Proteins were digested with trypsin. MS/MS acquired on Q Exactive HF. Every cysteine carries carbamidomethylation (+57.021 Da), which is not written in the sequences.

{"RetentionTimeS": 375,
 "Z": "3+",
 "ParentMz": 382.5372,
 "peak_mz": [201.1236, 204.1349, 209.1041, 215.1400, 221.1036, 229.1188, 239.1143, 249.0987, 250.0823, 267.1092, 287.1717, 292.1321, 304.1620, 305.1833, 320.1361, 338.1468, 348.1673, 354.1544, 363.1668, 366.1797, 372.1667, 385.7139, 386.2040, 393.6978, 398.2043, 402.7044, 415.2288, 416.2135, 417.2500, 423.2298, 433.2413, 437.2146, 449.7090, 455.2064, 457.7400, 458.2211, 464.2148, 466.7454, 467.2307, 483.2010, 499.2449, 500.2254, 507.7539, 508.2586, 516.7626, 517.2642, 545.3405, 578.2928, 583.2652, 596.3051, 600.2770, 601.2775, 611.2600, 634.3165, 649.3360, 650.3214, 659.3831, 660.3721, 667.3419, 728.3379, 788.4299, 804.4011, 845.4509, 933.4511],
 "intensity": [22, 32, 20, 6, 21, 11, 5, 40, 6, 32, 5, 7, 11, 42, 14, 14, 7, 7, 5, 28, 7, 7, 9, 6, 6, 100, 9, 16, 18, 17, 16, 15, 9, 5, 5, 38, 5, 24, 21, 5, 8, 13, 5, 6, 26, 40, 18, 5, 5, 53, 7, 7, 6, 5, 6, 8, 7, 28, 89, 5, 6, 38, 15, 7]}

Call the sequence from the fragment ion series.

The precursor has m/z 382.5372 and charge 3+, which gives a neutral mass of 1144.590 Da.

y series, read from the C-terminus, beginning at water plus a proton (19.018):
y2 204.1349: +185.1171 = possibly G + K
y3 305.1833: +101.0484 = T
y4 433.2413: +128.0580 = Q
y5 596.3051: +163.0638 = Y
y6 667.3419: +71.0368 = A
y7 804.4011: +137.0592 = H
y8 933.4511: +129.0500 = E
Delta (MH+ - last y): 212.15 = possibly L/I + V

From these steps alone: [212.15 Da]EHAYQT[185.1171 Da].

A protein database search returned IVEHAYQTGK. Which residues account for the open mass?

212.15 Da is IV, whose residues add up to 212.152.
185.1171 Da is GK, whose residues add up to 185.116.
Calculated mass 1144.588 Da; observed 1144.590 Da.

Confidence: near certain
Peak identities: int VE-CO at 201.1236, y2 at 204.1349, int HA at 209.1041, int VE at 229.1188, int EH-CO at 239.1143, int EH-H2O at 249.0987, int EH at 267.1092, y3-H2O at 287.1717, int YQ at 292.1321, y3 at 305.1833, int EHA-H2O at 320.1361, int EHA at 338.1468, int VEH-H2O at 348.1673, int AYQ at 363.1668, int VEH at 366.1797, int HAY at 372.1667, y7-H2O++ at 393.6978, y7++ at 402.7044, y4-H2O at 415.2288, y4-NH3 at 416.2135, y4 at 433.2413, int VEHA at 437.2146, y8-H2O++ at 458.2211, int AYQT at 464.2148, y8++ at 467.2307, int HAYQ at 500.2254, y9-H2O++ at 507.7539, y9-H2O++ M+1 at 508.2586, y9++ at 516.7626, y5-H2O at 578.2928, y5 at 596.3051, y6-H2O at 649.3360, y6-NH3 at 650.3214, y6 at 667.3419, y7 at 804.4011, y8 at 933.4511